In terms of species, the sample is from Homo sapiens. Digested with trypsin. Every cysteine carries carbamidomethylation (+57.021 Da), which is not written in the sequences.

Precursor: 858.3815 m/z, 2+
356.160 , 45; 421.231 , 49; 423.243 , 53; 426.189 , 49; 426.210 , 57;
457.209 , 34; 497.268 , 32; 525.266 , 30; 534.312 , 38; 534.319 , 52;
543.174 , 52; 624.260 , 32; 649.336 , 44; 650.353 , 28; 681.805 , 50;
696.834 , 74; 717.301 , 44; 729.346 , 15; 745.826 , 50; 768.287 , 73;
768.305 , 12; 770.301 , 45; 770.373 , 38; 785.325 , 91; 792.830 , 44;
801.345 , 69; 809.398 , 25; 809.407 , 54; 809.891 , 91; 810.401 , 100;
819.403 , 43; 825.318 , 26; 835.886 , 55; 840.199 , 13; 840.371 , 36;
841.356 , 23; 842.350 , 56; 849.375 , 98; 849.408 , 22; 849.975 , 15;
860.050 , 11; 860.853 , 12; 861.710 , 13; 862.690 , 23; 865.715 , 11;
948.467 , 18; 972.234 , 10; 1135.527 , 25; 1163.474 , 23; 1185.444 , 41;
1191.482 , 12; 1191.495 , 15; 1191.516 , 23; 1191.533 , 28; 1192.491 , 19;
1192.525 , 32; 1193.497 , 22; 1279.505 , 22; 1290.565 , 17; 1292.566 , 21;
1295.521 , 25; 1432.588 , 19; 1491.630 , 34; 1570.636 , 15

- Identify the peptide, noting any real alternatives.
  - PQEAVY[+79.9663]GQNDIHHK (confidence 0.99)

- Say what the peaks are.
  421.231  y3
497.268  a5
525.266  b5
534.312  y4
649.336  y5
745.826  y12^2
768.305  b6
785.325  b13^2
801.345  y13-17^2
809.398  precursor-98^2
825.318  b7
849.375  precursor-18^2
948.467  y8
1191.495  y9
1192.491  y9 isotope
1193.497  y9 2nd isotope
1290.565  y10
1295.521  b11
1432.588  b12

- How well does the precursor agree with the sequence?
  The calculated value is m/z 858.3805, and the resulting error is +1.2 ppm.

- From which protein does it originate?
  Ras GTPase-activating protein-binding protein 2 (G3BP2, Q9UN86), residues 51 to 64.

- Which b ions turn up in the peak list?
  b5, b6, b7, b11, b12 and b13.

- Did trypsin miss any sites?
  Zero missed sites.